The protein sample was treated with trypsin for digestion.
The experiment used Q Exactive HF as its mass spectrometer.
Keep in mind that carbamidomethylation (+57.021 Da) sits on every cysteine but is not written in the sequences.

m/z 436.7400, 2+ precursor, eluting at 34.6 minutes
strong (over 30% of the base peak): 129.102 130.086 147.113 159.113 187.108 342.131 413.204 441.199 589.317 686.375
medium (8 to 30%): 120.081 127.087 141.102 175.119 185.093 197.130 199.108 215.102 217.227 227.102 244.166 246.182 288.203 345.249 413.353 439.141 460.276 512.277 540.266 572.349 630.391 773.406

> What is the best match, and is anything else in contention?
VSPEDVVK
How sure: confident

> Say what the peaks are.
129.10 -> y1-H2O, 130.09 -> y1-NH3, 147.11 -> y1, 159.11 -> a2, 185.09 -> int SP, 187.11 -> b2, 199.11 -> int PE-CO, 215.10 -> int DV, 227.10 -> int PE, 246.18 -> y2, 342.13 -> int PED, 345.25 -> y3, 413.20 -> b4, 441.20 -> int PEDV, 460.28 -> y4, 540.27 -> int PEDVV, 589.32 -> y5, 686.38 -> y6, 773.41 -> y7

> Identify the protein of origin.
Eukaryotic translation initiation factor 2 subunit alpha (KXV57_005333, A0A229W4Y3), residues 92 to 99.

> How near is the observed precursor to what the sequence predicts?
The mass error is +0.4 ppm, as the calculated m/z is 436.7398.

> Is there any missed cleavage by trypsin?
Zero.